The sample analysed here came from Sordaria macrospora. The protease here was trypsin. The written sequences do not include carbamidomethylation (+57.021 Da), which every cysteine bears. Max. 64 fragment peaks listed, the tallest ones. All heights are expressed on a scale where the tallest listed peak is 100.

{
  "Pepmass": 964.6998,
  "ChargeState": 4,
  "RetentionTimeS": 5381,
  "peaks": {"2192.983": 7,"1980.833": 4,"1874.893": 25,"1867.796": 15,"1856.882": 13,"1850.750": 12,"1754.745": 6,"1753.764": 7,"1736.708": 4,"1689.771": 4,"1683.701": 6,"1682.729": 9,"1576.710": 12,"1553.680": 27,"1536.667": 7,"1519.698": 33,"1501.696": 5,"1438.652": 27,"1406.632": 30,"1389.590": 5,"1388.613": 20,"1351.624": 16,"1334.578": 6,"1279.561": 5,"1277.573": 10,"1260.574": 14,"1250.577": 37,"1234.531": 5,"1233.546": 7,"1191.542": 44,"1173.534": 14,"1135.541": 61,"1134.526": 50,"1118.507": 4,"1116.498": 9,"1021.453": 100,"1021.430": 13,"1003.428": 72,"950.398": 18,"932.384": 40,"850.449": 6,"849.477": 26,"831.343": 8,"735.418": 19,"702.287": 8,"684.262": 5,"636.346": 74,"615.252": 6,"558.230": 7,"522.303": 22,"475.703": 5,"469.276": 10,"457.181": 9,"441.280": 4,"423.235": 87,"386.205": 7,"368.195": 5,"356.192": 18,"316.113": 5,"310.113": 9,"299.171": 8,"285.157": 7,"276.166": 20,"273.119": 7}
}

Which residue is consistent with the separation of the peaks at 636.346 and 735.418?
Peak-to-peak difference 99.072; matches valine (V), residue mass 99.068.

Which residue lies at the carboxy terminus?
Arginine, R.

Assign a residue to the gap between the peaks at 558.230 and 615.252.
A residue mass of 57.021, that of glycine (G), matches the observed gap of 57.022.

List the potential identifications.
#1 DGHFTGSFTALGSQIGLNAIDAEDSTDNGDNVNVFTR (confidence 0.99)

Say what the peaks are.
273.12 is GSQ internal; 276.17 is y2; 285.16 is GLN internal; 299.17 is QIG internal; 310.11 is b3; 316.11 is DAE internal; 356.19 is GLNA internal; 386.21 is LGSQ internal; 423.24 is y3; 457.18 is b4; 475.70 is b9++; 522.30 is y4; 558.23 is b5; 615.25 is b6; 636.35 is y5; 702.29 is b7; 735.42 is y6; 831.34 is b8-H2O; 932.38 is b9-H2O; 950.40 is b9; 1003.43 is b10-H2O; 1021.43 is b10; 1134.53 is b11; 1135.54 is y10; 1173.53 is b12-H2O; 1191.54 is b12; 1233.55 is y11-NH3; 1250.58 is y11; 1260.57 is b13-H2O; 1351.62 is y12; 1388.61 is b14-H2O; 1406.63 is b14; 1438.65 is y13; 1501.70 is b15-H2O; 1536.67 is y14-NH3; 1553.68 is y14; 1682.73 is y15; 1753.76 is y16; 1856.88 is b19-H2O; 1874.89 is b19

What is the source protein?
Amidohydrolase-related domain-containing protein (SMACR_09539, A0A8S9A0V4), residues 619 to 655.

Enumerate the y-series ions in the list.
y2, y3, y4, y5, y6, y10, y11, y12, y13, y14, y15 and y16.